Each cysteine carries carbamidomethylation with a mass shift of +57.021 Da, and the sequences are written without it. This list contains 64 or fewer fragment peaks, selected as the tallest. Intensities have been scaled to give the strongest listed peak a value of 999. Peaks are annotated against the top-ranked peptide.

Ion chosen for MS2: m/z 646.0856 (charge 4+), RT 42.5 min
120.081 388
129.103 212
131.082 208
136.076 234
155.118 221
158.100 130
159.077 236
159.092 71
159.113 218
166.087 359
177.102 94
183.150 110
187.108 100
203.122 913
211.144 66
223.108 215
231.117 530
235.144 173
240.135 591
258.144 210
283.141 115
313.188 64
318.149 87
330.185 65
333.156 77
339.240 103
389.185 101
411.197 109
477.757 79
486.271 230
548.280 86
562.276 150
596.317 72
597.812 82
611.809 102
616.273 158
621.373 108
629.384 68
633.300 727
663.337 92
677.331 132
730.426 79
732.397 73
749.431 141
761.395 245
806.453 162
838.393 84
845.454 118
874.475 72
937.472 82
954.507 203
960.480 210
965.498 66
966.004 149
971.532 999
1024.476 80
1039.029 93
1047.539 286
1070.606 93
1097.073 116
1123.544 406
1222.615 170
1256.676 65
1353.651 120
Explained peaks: y1 +F (166.087), y2 +G (223.108), y6 (633.300), y7 +K (761.395), y8 +I (874.475), y9 +P (971.532), y9++ (486.271), y10 +V (1070.606), y11 +W (1256.676), y17++ (966.004), y18++ +Y (1047.539), y19++ +V (1097.073), b2 +AS (159.077), b3 +V (258.144), b4 +M (389.185), y3-H2O (333.156), y6-NH3 (616.273), y9-NH3 (954.507), y9-NH3++ (477.757), y18-NH3++ (1039.029), b3-H2O (240.135), a2 (131.082), internal SV-CO (159.113), internal PI-CO (183.150), internal SV (187.108), internal VM-CO (203.122), internal PI (211.144), internal VM (231.117), internal PGQ (283.141), internal SVM (318.149), internal VMV (330.185), internal PIK (339.240), internal PGQQ (411.197), internal PIKPGQ (621.373), F immonium (120.081), Y immonium (136.076), W immonium (159.092)
Potential peptides:
1) ASVMVYDDTSKKWVPIKPGQQGF (confidence 0.99)
Mods: none; Molecular formula: C118H181N29O34S; Theoretical neutral mass: 2580.3046 Da; Intensity explained: 72%; Cleavages seen: 13 of 22; Protein: Ena/VASP-like protein (EVL, Q9UI08); Protein positions: 11-33; Species: Homo sapiens; Observed mass: 2580.313 Da

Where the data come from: The sample was obtained from Homo sapiens. Fragmentation used: HCD.